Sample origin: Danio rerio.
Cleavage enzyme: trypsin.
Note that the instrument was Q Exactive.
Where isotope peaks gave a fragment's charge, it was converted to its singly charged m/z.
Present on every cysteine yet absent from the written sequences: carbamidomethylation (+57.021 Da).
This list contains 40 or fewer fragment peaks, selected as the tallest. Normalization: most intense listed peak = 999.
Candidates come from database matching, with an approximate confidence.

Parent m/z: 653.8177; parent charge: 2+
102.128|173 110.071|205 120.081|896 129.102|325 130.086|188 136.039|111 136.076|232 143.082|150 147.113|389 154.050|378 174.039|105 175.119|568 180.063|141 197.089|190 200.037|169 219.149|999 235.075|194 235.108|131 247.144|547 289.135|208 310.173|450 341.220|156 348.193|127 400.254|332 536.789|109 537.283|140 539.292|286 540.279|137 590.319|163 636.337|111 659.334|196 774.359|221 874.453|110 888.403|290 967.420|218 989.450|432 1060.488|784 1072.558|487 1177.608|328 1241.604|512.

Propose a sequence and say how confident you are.
VFATNDSGDGPVK [99%]

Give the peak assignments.
imm F	120.081
y1-H2O	129.102
y1-NH3	130.086
y1	147.113
a2	219.149
b2	247.144
y4	400.254
y7	659.334
y8	774.359
y9	888.403
y10	989.450
y11	1060.488

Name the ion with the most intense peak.
m/z 219.149 is labelled a2, which refers to the first 2 residues (VF), charge 1+, minus CO.